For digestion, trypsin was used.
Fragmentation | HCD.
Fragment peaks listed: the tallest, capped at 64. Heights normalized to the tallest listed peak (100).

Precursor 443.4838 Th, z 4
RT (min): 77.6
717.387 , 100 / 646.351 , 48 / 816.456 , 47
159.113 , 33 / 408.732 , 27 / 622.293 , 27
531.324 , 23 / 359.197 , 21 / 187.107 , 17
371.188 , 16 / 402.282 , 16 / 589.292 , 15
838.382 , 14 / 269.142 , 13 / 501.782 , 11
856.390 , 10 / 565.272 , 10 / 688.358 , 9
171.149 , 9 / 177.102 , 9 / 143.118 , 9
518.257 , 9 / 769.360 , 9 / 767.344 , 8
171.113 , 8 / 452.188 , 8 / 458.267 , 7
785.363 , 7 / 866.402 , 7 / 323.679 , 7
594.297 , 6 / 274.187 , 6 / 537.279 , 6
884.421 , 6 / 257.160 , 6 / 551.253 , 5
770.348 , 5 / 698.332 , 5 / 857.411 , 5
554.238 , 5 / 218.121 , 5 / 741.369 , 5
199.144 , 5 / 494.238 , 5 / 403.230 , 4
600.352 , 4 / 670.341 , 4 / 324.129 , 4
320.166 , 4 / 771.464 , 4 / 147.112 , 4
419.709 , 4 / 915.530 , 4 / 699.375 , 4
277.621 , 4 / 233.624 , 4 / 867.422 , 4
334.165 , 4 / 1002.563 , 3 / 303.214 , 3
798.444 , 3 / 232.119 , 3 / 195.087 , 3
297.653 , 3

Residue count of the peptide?
Number of residues: 17.

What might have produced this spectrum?
  AGEHGLGFSVVADEVRK (confident, 99%)

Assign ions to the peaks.
147.112 → y1
303.214 → y2
402.282 → y3
531.324 → y4
646.351 → y5
323.679 → y5^2
717.387 → y6
359.197 → y6^2
816.456 → y7
408.732 → y7^2
915.530 → y8
458.267 → y8^2
1002.563 → y9
501.782 → y9^2
452.188 → b5
565.272 → b6
622.293 → b7
769.360 → b8
856.390 → b9
257.160 → y4-H2O^2
699.375 → y6-H2O
798.444 → y7-H2O
838.382 → b9-H2O
537.279 → a6
594.297 → a7
741.369 → a8
143.118 → int GL-CO
159.113 → int SV-CO
171.113 → int GL
171.149 → int VV-CO
187.107 → int SV
195.087 → int HG
199.144 → int VV
324.129 → int GEH

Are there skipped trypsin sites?
1, after R16.

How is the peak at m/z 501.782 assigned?
m/z 501.782, ion y9^2, the last 9 residues (SVVADEVRK), charge 2+.

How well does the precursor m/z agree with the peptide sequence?
Using the theoretical m/z of 443.4838, one obtains an error of 0.0 ppm.